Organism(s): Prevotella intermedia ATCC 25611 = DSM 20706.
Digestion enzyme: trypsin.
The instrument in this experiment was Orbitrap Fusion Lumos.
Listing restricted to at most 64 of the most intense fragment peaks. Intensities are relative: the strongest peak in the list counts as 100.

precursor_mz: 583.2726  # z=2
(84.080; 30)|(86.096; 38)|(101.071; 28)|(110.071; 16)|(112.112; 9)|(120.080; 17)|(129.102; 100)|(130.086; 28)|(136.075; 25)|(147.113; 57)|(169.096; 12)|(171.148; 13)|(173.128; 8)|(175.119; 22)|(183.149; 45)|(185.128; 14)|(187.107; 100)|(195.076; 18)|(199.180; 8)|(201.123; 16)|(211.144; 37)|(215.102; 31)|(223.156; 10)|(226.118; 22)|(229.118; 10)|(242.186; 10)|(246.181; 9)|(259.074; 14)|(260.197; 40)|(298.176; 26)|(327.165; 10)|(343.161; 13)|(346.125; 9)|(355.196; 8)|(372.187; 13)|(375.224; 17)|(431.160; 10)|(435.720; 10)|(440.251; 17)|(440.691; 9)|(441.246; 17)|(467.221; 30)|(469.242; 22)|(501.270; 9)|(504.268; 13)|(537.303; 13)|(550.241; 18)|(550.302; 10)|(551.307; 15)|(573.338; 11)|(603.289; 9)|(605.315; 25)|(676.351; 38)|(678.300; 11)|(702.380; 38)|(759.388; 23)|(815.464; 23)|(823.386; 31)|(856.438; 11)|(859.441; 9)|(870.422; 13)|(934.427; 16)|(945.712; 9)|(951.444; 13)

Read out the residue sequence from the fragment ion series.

A neutral mass of 1164.531 Da follows from the precursor at m/z 583.2726 with charge 2+.

y fragments, read from the C-terminus, starting with one water and one proton (19.018):
y1 147.113: +128.095 = K
y2 260.197: +113.084 = L/I
y3 375.224: +115.027 = D
y4 504.268: +129.044 = E
y5 605.315: +101.047 = T
y6 676.351: +71.036 = A
y7 823.386: +147.035 = M(+15.99)
y8 951.444: +128.058 = Q
What remains between the final y ion and the whole peptide (MH+)? 214.09 = a gap that may be D + V (this step gives no order)

b fragments, read from the N-terminus, starting with one proton (1.007):
b2 215.102: +214.095 = a gap that may be D + V (this step gives no order)
b3 343.161: +128.059 = Q

Sequence with mass gaps: {214.095}QM(+15.99)ATEDLK. L is written for L/I.

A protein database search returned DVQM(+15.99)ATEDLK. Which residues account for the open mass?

214.095 = DV (calculated 214.095)
Whole peptide: calculated 1164.533 Da, measured 1164.531.

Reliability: 0.99
Peak identities:
  84.080 Imm-K-NH3
  86.096 Imm-L/I
  101.071 Imm-Q
  129.102 y1-H2O
  130.086 y1-NH3
  147.113 y1
  187.107 a2
  215.102 b2
  242.186 y2-H2O
  260.197 y2
  343.161 b3
  346.125 int(TED)
  375.224 y3
  467.221 y8-H2O 2+
  504.268 y4
  605.315 y5
  676.351 y6
  759.388 y7-CH4SO
  823.386 y7
  934.427 y8-NH3
  951.444 y8
Likely interfering peptide: RIDM(+15.99)ASNKIEVEVAR, charge 3, m/z 582.98; its peaks: y1 175.119, y5 573.338, b5 603.289, y6 702.380, y7 815.464